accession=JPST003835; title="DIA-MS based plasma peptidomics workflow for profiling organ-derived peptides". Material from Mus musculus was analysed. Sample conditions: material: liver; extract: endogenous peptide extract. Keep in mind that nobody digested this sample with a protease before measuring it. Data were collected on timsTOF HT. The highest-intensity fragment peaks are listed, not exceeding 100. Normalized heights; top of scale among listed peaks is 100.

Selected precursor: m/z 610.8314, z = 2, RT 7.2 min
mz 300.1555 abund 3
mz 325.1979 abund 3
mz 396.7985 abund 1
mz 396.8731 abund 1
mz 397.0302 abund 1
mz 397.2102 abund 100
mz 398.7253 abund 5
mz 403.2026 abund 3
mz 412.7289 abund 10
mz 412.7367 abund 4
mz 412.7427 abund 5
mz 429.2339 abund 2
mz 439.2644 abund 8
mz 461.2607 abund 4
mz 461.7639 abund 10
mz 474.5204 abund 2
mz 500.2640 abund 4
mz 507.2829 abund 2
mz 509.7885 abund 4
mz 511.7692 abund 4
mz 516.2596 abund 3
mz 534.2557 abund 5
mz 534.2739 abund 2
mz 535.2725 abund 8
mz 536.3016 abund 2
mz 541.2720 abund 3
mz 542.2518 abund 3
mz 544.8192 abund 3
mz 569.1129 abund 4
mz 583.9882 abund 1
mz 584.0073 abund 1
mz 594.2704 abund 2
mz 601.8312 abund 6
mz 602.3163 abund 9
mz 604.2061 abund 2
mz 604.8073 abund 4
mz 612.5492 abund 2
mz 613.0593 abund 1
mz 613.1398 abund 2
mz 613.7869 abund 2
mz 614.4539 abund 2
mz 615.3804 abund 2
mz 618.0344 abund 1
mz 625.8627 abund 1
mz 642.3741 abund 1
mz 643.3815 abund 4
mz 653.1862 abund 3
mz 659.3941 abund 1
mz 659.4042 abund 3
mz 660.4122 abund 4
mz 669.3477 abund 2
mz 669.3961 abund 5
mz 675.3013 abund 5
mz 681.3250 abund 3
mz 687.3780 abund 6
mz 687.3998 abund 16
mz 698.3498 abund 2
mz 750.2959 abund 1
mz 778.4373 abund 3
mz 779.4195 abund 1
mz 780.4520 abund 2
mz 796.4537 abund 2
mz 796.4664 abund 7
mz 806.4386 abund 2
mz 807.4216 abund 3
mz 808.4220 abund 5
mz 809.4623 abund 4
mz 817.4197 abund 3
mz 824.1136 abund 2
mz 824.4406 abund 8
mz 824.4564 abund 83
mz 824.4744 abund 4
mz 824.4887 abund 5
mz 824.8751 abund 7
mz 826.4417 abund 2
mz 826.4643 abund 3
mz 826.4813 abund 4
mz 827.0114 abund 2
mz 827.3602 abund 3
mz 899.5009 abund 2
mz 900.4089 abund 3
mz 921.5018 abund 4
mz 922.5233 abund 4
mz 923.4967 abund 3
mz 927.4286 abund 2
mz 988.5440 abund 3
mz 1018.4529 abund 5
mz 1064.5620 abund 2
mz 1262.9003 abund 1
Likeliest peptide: RPAPPPAHPPPS (prob. 0.98)
Mods: none
Molecular formula: C56H85N17O14
Bond coverage: 6 of 11
Source protein: Coiled-coil-helix-coiled-coil-helix domain containing 10 (Chchd10, Q7TNL9)
Peak assignments:
mz,ion
300.1555,y3+
325.1979,b3+
397.2102,y4+
412.7289,b8++
461.2607,b9++
500.2640,int PPPAH
509.7885,b10++
516.2596,y5-H2O+
534.2739,y5+
601.8312,precursor-H2O++
602.3163,precursor-NH3++
659.4042,a7+
669.3961,b7-H2O+
687.3998,b7+
796.4664,a8+
806.4386,b8-H2O+
807.4216,b8-NH3+
824.4564,b8+
921.5018,b9+
1064.5620,y11+